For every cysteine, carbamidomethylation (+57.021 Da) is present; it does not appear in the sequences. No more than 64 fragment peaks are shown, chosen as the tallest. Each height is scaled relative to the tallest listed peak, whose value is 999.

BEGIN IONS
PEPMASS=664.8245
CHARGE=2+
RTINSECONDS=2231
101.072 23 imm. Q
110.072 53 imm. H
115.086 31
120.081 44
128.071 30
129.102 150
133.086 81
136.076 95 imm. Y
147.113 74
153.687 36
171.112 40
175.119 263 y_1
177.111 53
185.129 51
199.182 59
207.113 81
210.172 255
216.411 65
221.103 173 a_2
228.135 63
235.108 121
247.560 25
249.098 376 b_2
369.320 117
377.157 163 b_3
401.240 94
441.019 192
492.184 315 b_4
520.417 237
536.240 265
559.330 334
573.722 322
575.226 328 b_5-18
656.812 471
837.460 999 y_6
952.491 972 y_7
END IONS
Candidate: (-17.03)-QHQDTVLWYR
P(correct): 0.90
PTMs: cyclisation to pyroglutamate on the N-terminus
Molecular formula: C61H85N17O17
Calculated monoisotopic mass: 1327.6309 Da
Precursor error: +2.6 ppm
Bonds covered: 4 of 9
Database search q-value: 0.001
From protein: Intraflagellar transport protein 80 (CHLRE_03g204150v5, A5Z0S9)
Location: 705-714
Taxon: Chlamydomonas reinhardtii
Stretches of unproven order: Q1-H2, T5-Y9

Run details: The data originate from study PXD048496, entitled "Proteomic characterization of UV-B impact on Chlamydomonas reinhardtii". Biological source: Chlamydomonas reinhardtii. The proteins were cleaved with trypsin. Mass spectrometer: Q Exactive HF.